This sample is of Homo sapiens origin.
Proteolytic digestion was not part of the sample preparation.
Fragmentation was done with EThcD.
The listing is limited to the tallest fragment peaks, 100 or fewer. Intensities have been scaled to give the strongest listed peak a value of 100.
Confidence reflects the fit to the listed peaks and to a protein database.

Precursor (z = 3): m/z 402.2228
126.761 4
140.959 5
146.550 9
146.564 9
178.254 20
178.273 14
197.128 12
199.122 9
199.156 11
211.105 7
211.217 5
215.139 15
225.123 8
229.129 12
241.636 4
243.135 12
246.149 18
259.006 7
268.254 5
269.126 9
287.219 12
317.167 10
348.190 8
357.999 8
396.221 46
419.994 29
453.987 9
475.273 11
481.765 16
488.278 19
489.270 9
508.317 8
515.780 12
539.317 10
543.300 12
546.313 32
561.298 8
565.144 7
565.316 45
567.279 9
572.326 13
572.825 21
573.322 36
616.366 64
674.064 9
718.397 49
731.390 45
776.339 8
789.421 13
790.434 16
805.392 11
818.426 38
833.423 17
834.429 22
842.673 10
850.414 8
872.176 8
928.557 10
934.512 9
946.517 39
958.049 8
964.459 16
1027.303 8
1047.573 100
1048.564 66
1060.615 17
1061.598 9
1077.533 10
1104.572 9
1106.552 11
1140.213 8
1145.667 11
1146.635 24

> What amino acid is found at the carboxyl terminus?
Arginine, R.

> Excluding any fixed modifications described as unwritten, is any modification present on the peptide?
No.

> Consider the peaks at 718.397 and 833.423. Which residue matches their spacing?
Taking the difference yields 115.026, in agreement with aspartate (D), residue mass 115.027.

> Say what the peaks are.
y4^2 246.149
y8^2 481.765
z4 475.273
z6 +KD 718.397
z7 +D 833.423
b2 +EI 243.135
b9^2 515.780
c4 488.278
c5 +K 616.366
c6 +D 731.390
c7 +S 818.426
c8 +K 946.517
c9 +T 1047.573
z7+H 834.429
b2-H2O 225.123
a2 215.139
precursor-H2O^3 396.221

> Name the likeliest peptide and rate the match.
1) EIIDKDSKTR [0.99]